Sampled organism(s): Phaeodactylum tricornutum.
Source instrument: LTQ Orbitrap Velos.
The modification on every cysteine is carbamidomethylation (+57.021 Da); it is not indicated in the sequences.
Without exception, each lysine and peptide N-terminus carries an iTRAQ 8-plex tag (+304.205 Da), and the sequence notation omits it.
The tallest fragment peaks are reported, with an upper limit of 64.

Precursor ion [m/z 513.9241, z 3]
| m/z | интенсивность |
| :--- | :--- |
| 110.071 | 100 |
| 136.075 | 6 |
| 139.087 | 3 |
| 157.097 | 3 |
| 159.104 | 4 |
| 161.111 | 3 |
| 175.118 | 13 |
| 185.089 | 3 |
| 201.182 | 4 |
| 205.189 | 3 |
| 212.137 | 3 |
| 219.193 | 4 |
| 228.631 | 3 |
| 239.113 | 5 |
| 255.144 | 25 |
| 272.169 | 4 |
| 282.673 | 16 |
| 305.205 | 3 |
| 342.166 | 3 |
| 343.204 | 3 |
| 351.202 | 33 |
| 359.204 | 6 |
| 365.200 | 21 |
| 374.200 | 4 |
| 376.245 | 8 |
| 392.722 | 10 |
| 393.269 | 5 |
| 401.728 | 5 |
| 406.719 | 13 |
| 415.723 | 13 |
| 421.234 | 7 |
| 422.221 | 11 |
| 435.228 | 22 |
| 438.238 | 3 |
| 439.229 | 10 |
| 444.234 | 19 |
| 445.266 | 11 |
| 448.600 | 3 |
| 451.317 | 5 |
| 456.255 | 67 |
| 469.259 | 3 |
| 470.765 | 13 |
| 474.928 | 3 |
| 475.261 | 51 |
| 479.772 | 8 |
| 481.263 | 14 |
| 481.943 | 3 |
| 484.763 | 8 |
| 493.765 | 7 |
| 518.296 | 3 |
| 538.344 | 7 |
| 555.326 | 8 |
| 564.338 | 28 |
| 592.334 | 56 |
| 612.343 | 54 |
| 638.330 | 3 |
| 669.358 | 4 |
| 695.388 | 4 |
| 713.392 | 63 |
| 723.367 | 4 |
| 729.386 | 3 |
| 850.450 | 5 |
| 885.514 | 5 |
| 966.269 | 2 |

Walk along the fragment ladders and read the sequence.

Charge 3+ and m/z 513.9241 put the neutral mass of the precursor at 1538.750 Da.

Take water plus a proton (19.018) as the start and read the y series from the C-terminus:
y1 175.118: +156.100 = R
y2 272.169: +97.051 = P
y3 359.204: +87.035 = S
y4 456.255: +97.051 = P
y5 555.326: +99.071 = V
y6 612.343: +57.017 = G
y7 713.392: +101.049 = T
y8 850.450: +137.058 = H
Subtract the last y ion from the whole peptide (MH+): 689.31 = an open gap

Putting the steps together: [689.31 Da]HTGVPSPR. This is not a full sequence.

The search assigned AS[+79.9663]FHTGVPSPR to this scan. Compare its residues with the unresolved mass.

689.31 = [+304.2054]-AS[+79.9663]F (calculated 689.309)
The whole peptide comes to 1538.755 Da, against 1538.750 measured.

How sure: 0.99
Peaks accounted for: 110.07: imm(H); 157.10: int(GV); 175.12: y1+; 185.09: int(PS); 228.63: y4++; 239.11: int(HT); 255.14: y2-NH3+; 272.17: y2+; 359.20: y3+; 365.20: b4-H3PO4++; 376.25: b1+; 415.72: b5-H3PO4++; 438.24: y4-H2O+; 439.23: y4-NH3+; 444.23: b6-H3PO4++; 445.27: b2-H3PO4+; 456.26: y4+; 481.26: parent-H3PO4+++; 493.77: b7-H3PO4++; 555.33: y5+; 592.33: b3-H3PO4+; 612.34: y6+; 695.39: y7-H2O+; 713.39: y7+; 850.45: y8+